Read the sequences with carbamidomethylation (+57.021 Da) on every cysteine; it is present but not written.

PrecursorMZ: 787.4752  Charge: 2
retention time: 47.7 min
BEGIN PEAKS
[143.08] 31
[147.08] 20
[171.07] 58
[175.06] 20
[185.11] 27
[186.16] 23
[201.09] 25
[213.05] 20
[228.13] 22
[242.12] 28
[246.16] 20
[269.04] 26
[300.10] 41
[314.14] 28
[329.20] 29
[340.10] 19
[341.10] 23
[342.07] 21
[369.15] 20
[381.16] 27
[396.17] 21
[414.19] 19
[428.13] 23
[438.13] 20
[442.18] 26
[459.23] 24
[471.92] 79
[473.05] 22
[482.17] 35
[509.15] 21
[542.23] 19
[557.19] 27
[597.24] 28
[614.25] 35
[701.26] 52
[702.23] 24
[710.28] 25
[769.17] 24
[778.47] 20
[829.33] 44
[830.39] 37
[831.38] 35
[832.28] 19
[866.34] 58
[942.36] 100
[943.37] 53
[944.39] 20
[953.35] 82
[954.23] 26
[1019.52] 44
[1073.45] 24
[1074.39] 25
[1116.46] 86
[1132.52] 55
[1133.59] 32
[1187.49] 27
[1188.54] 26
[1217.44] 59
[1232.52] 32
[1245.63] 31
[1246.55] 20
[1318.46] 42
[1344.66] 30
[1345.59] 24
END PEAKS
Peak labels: y1 +K at 147.08, y2 +V at 246.16, y7++ at 381.16, y9 +EE at 1019.52, y10 +I at 1132.52, y11 +I at 1245.63, y12 +V at 1344.66, b3 +KTV at 329.20, b4 +I at 442.18, y2-H2O at 228.13, y4-H2O at 428.13, b2-NH3 at 213.05, a4 at 414.19, parent-H2O++ at 778.47, y10 13C at 1133.59, y11 13C at 1246.55, y12 13C at 1345.59
Best hit: KTVIIEETITTVVK
Assignment confidence: probable
Modified residues: none; Precursor mass error: +1.3 ppm; Share of listed intensity explained: 22%; Backbone bonds with an ion: 7 of 13; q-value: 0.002; Protein's organism: Homo sapiens; Neutral mass: 1572.936 Da; Order not shown by the fragments: K1-T2, T8-V12

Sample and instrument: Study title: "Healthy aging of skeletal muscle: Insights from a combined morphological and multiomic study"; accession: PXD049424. The analysed material came from Homo sapiens. Sample details: material: skeletal muscle biopsy; clinical group: healthy (no neuromuscular disorder); extract: whole tissue protein lysate, tryptic digest. Protease used: trypsin. Which instrument and fragmentation? Orbitrap Fusion Lumos and HCD. The fragment scans are low resolution (about ±0.5 m/z).